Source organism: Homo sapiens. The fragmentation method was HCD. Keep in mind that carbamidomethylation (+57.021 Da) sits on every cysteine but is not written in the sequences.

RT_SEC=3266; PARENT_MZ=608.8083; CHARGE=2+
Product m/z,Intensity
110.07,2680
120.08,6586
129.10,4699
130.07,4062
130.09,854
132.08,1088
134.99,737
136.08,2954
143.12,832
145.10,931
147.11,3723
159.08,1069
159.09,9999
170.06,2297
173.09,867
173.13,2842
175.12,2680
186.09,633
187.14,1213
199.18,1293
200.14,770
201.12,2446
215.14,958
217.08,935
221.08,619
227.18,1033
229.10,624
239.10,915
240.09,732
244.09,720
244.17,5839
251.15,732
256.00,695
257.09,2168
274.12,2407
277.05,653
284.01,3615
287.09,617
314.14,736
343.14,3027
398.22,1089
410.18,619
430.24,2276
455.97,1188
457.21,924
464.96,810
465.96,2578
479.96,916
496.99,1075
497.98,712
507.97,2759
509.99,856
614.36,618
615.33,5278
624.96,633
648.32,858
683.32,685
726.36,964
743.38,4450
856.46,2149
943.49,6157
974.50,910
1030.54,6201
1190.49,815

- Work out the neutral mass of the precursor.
  Applying (m/z − 1.00728) × 2 yields 1215.602 Da.

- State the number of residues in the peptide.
  Length: 10 residues.

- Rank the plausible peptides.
  WSSIQGQWPK, probability 99%

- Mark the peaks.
  147.11 y1
244.17 y2
430.24 y3
615.33 y5
743.38 y6
856.46 y7
943.49 y8
1030.54 y9
274.12 b2
129.10 y1-H2O
130.09 y1-NH3
726.36 y6-NH3
343.14 b3-H2O
173.13 int(SI-CO)
186.09 int(QG)
201.12 int(SI)
314.14 int(QGQ)
159.09 W immonium

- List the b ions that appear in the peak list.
  b2.

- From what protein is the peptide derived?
  AT-rich interactive domain-containing protein 4B (ARID4B, Q4LE39), residues 928 to 937.

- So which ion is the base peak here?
  m/z 159.09 is due to W immonium, that is, the immonium ion of tryptophan.